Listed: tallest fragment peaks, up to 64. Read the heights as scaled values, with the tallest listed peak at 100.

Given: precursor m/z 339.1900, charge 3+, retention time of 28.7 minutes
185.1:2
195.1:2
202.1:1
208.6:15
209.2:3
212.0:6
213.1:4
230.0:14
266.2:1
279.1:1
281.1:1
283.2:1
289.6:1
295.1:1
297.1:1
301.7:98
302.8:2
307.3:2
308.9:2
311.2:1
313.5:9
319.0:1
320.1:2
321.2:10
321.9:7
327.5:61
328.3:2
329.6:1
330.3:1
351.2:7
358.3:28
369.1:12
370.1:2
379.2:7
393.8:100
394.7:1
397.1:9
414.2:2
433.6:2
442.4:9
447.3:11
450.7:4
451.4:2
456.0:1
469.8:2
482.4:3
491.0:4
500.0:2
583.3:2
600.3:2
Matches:
- DNAIADLRK | almost certain
Formula: C42H74N14O15
Theoretical neutral mass: 1014.5458 Da
Precursor error: +2.3 ppm
Share of listed intensity explained: 57%
Residues whose order the peaks leave open: A5-D6, L7-K9
Assignments: 208.6 -> y3^2+ | 301.7 -> y5^2+ | 358.3 -> y6^2+ | 393.8 -> y7^2+ | 450.7 -> y8^2+ | 230.0 -> b2 | 212.0 -> b2-18

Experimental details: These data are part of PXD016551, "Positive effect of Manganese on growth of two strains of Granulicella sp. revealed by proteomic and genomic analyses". This sample is of Granulicella sp. origin. Sample details: strain: 5B5; genome: CP046444; material: cells (cytosolic protein extract); time: day 4 of growth; medium: PSYL5 medium. Protease for the digest: trypsin. Recorded with CID fragmentation (instrument: LTQ Orbitrap Velos). MS2 resolution: low (0.5 m/z tolerance).